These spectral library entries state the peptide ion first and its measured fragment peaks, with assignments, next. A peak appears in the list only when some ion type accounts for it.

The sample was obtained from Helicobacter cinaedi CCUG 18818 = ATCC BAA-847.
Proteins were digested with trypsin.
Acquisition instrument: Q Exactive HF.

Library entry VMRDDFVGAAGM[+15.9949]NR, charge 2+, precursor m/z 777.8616
175.119, 31 y1
203.120, 20 a2
272.134, 10 y2-NH3
289.161, 13 y2
387.217, 14 b3
502.244, 19 b4
617.270, 109 b5
628.317, 27 y7-CH4SO
692.312, 20 y7
727.386, 17 y8-CH4SO
745.861, 1000 parent-CH4SO²⁺
764.335, 13 b6
768.859, 18 parent-H2O²⁺
863.410, 18 b7
874.456, 71 y9-CH4SO
938.454, 28 y9
991.470, 17 b9
1034.514, 11 a10
1062.498, 16 b10
1119.531, 16 b11
Certainty: 99%

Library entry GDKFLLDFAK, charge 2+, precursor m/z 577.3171
120.081, 184 immonium F
129.102, 1000 y1-H2O
130.086, 159 y1-NH3
147.113, 252 y1
173.056, 18 b2
191.118, 21 internal-FA-CO
199.180, 21 internal-LL-CO
200.139, 49 y2-H2O
201.124, 29 y2-NH3
218.150, 183 y2
219.113, 24 internal-FA
227.176, 39 internal-LL
229.119, 24 internal-LD
233.165, 53 internal-FL-CO
235.108, 29 internal-DF-CO
244.129, 46 internal-DK
261.159, 77 internal-FL
263.102, 43 internal-DF
276.170, 24 internal-KF
283.140, 167 b3-H2O
301.149, 50 b3
334.138, 42 internal-DFA
342.202, 105 internal-LLD
365.218, 251 y3
374.241, 21 internal-FLL
376.188, 77 internal-LDF
391.195, 22 internal-DKF
420.223, 54 a4
430.208, 133 b4-H2O
447.226, 57 internal-LDFA
448.219, 193 b4
480.245, 190 y4
489.270, 94 internal-FLLD
491.293, 45 y8²⁺
533.307, 29 a5
561.306, 64 b5
593.329, 200 y5
674.390, 25 b6
706.413, 353 y6
789.418, 54 b7
835.475, 25 y7-H2O
853.482, 348 y7
Certainty: 99%